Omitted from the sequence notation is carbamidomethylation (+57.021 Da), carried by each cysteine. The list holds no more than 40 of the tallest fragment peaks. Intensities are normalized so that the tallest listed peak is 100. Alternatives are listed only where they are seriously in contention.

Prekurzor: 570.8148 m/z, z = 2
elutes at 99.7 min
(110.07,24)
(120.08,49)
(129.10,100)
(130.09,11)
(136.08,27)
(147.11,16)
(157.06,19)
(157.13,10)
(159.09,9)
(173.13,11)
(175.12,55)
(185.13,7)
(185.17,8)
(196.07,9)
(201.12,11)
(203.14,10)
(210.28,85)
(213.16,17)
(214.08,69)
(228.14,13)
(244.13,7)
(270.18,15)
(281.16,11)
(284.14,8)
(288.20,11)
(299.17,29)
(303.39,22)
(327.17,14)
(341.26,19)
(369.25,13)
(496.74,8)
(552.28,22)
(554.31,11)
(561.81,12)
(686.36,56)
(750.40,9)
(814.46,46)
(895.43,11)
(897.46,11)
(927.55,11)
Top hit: (+27.99)-QGLKDPWLR
Est. probability: 90%
Modified residues: formylation on the N-terminus; Molecular formula: C52H81N15O14; Calculated mass: 1139.6087 Da; Precursor error: +5.5 ppm; Explained intensity: 44%; Cleavages seen: 6 of 8; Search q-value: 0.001; Observed mass: 1139.615 Da; Stretches of unproven order: D5-W7
Fragment matches: 214.08 [b2+], 686.36 [y5+], 175.12 [y1+], 814.46 [y6+], 299.17 [a3+], 552.28 [b5-H2O+], 157.06 [b1+], 327.17 [b3+], 228.14 [b4++], 561.81 [p-H2O++], 288.20 [y2+], 927.55 [y7+], 554.31 [y4-NH3+], 196.07 [b2-H2O+], 159.09 [Imm-W], 284.14 [int(PW)], 244.13 [int(KD)]

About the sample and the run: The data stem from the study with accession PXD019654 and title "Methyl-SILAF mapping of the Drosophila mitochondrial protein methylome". This sample is of Drosophila melanogaster origin. The protease here was trypsin. MS/MS fragmentation: HCD.